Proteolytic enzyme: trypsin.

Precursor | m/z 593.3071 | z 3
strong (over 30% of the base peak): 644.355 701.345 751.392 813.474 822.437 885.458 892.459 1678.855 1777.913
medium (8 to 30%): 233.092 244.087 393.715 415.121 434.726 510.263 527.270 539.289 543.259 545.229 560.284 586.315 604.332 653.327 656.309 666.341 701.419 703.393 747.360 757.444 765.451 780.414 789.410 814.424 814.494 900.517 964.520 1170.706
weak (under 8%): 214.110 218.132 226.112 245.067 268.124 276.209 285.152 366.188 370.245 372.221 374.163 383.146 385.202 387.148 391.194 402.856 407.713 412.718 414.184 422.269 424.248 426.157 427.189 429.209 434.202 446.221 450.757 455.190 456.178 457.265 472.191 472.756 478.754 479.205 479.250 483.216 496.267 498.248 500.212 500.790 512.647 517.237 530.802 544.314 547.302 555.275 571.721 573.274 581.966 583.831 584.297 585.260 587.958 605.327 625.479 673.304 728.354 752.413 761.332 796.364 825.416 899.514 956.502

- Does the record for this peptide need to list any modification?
  No.

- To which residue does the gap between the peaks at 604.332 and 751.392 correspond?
  The residue mass of phenylalanine (F) is 147.068, which matches the gap of 147.060.

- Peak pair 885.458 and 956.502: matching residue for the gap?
  The interval measures 71.044 and matches alanine (A), residue mass 71.037.

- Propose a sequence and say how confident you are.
  VTEKDQIAAAFEEAKK (secure)

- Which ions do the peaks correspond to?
  407.71	b7^2
434.73	b8-17^2
478.75	b9^2
555.28	b5-18
586.32	y5-18
604.33	y5
701.35	b6
751.39	y6
780.41	y14-18^2
789.41	y14^2
814.42	b7
822.44	y7
885.46	b8
956.50	b9
964.52	y9
1678.86	y15

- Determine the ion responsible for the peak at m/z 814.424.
  Ion: b7. m/z: 814.424. Corresponds to the first 7 residues (VTEKDQI), charge 1+.

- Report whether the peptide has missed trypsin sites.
  The missed-cleavage count is 2, with no cut after K4 and K15.